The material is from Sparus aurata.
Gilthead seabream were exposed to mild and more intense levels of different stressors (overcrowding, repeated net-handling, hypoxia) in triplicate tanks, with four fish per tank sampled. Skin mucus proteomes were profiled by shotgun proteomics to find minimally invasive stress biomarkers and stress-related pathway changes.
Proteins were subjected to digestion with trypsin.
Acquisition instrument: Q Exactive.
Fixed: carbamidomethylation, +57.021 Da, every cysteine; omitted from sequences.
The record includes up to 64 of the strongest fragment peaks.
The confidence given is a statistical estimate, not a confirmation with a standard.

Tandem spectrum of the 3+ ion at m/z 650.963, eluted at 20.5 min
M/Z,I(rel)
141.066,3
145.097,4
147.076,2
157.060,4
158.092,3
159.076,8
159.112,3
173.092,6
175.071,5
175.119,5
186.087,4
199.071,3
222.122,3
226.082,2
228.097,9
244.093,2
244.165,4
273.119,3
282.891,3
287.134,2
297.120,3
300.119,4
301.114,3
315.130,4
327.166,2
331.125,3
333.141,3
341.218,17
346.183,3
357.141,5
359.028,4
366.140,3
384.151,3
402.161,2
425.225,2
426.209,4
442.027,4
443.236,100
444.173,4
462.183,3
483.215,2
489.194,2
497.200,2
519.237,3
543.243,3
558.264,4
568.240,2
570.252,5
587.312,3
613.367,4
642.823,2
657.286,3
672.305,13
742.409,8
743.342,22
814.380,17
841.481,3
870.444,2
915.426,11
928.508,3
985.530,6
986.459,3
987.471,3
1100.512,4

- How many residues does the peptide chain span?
  Peptide length = 21 residues.

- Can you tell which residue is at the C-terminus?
  Arginine [R].

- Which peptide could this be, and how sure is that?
  ASSSSSVSSANATAANDPGNR (confidence 0.99)

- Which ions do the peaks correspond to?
  - 141.066: b2-18
- 145.097: int(AT-28)
- 147.076: int(SS-28)
- 157.060: int(SS-18)
- 158.092: y1-17
- 159.076: b2
- 173.092: int(AT)
- 175.071: int(SS)
- 175.119: y1
- 186.087: int(AN)
- 222.122: y4^2
- 228.097: b3-18
- 273.119: int(SAN)
- 287.134: int(NAT)
- 301.114: int(AND)
- 315.130: b4-18
- 333.141: b4
- 346.183: y3
- 384.151: int(NDPG)
- 402.161: b5-18
- 425.225: y4-18
- 426.209: y4-17
- 443.236: y4
- 489.194: b6-18
- 558.264: y5
- 672.305: y6
- 743.342: y7
- 814.380: y8
- 915.426: y9
- 986.459: y10
- 1100.512: y11

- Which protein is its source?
  Tripartite motif containing 36 (TRIM36, A0A671UKY0), residues 806 to 826.